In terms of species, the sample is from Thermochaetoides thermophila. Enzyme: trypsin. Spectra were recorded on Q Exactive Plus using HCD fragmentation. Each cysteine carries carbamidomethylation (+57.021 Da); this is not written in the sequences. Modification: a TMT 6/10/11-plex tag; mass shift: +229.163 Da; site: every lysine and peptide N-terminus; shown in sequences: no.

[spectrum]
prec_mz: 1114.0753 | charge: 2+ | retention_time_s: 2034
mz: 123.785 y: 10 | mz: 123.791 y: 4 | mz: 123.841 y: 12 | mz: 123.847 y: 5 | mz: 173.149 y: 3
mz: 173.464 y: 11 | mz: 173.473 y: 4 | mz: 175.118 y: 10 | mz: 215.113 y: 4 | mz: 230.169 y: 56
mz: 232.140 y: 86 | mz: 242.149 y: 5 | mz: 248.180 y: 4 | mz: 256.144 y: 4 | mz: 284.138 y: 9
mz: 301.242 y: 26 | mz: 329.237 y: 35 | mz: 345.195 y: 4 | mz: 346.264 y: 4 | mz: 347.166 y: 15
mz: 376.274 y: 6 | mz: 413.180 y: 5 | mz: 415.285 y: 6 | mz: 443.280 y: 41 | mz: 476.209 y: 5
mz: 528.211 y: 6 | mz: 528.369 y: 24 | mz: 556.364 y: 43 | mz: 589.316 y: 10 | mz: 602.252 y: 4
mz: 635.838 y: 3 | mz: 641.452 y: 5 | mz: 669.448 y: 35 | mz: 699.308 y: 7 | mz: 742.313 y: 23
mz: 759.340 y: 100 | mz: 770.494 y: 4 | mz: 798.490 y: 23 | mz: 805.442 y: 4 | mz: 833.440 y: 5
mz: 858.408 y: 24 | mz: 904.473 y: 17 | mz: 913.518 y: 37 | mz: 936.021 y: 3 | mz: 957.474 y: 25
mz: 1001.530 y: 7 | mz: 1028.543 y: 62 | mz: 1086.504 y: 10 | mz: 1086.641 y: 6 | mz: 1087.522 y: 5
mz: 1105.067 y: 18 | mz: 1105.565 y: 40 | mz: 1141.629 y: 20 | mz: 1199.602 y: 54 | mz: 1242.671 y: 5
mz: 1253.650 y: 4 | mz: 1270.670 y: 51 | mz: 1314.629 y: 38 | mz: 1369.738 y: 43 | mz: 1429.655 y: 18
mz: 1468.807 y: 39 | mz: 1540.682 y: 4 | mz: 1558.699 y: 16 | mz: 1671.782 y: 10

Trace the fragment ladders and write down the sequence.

The precursor sits at m/z 1114.0753 with charge 2+, so the neutral mass is 2226.136 Da.

y ions: C-terminus first, starting mass water plus a proton (19.018):
y1 175.118: +156.100 = R
y2 232.140: +57.022 = G
y3 347.166: +115.026 = a mass that would fit D
y4 476.209: +129.043 = E
y6 759.340: +283.131 = a gap consistent with P + W
y7 858.408: +99.068 = V
y8 957.474: +99.066 = V
y10 1199.602: +242.128 = a gap consistent with E + L/I
y11 1314.629: +115.027 = D
y12 1429.655: +115.026 = D
y13 1558.699: +129.044 = E
y14 1671.782: +113.083 = L/I
Last y ion to MH+: 555.36 = an unread stretch

b series read N-terminus first; origin at a proton (1.007):
b1 329.237: +328.230 = V with the terminal +229.16
b2 443.280: +114.043 = N
b3 556.364: +113.084 = L/I
b4 669.448: +113.084 = L/I
b5 798.490: +129.042 = E
b6 913.518: +115.028 = D
b7 1028.543: +115.025 = D
b8 1141.629: +113.086 = L/I
b9 1270.670: +129.041 = E
b10 1369.738: +99.068 = V
b11 1468.807: +99.069 = V

The steps fix VNLLEDDLEVV{283.131}E{115.026}GR, where a mass stands for residues that they leave open. Each L may be isoleucine.

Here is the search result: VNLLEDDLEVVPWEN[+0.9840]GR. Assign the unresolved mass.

283.131 = PW (calculated 283.132)
115.026 = N[+0.9840] (calculated 115.027)
The peptide's calculated mass is 2226.137 Da.

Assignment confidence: confident
Assigned peaks: [(175.118, "y1"), (215.113, "y2-NH3"), (230.169, "cleaved tag"), (232.140, "y2"), (256.144, "internal PW-CO"), (284.138, "internal PW"), (301.242, "a1"), (329.237, "b1"), (347.166, "y3"), (413.180, "internal PWE"), (415.285, "a2"), (443.280, "b2"), (476.209, "y4"), (528.211, "internal PWEN[+0.9840]"), (528.369, "a3"), (556.364, "b3"), (641.452, "a4"), (669.448, "b4"), (742.313, "y6-NH3"), (759.340, "y6"), (770.494, "a5"), (798.490, "b5"), (858.408, "y7"), (913.518, "b6"), (957.474, "y8"), (1028.543, "b7"), (1105.067, "parent-H2O²⁺"), (1105.565, "parent-NH3²⁺"), (1141.629, "b8"), (1199.602, "y10"), (1242.671, "a9"), (1253.650, "b9-NH3"), (1270.670, "b9"), (1314.629, "y11"), (1369.738, "b10"), (1429.655, "y12"), (1468.807, "b11"), (1540.682, "y13-H2O"), (1558.699, "y13"), (1671.782, "y14")]